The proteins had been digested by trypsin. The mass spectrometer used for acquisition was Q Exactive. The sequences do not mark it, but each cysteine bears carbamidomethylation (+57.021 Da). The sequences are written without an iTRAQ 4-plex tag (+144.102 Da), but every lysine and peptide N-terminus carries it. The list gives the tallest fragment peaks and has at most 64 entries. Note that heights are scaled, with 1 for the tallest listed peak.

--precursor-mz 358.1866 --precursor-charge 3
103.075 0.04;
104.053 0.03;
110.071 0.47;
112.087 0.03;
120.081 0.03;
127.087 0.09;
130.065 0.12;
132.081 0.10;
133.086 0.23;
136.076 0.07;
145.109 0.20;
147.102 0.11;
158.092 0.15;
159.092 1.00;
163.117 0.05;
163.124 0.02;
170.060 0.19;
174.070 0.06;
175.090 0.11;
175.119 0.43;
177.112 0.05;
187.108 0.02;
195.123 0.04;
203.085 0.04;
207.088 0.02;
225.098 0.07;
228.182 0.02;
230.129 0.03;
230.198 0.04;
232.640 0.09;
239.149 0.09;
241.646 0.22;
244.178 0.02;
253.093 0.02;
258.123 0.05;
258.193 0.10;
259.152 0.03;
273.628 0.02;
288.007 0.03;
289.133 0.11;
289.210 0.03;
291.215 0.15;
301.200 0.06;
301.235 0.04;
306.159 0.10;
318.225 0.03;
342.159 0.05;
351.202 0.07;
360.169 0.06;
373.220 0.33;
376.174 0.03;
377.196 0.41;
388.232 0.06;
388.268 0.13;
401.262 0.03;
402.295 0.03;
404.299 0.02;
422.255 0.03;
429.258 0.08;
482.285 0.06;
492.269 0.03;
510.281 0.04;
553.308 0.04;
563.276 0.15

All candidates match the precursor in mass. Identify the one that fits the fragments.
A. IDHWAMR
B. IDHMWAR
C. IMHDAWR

A, namely IDHWAMR.

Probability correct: 99%
Marked peaks:
mz,ion
175.119,y1
306.159,y2
377.196,y3
563.276,y4
258.193,b1
373.220,b2
510.281,b3
158.092,y1-17
289.133,y2-17
360.169,y3-17
273.628,y4-17^2
342.159,y5-17^2
492.269,b3-18
230.198,a1
482.285,a3
175.090,internal AM-28
203.085,internal AM
225.098,internal DH-28
230.129,internal WA-28
253.093,internal DH
258.123,internal WA
104.053,Imm-M
110.071,Imm-H
112.087,Imm-R-17
159.092,Imm-W
145.109,intact tag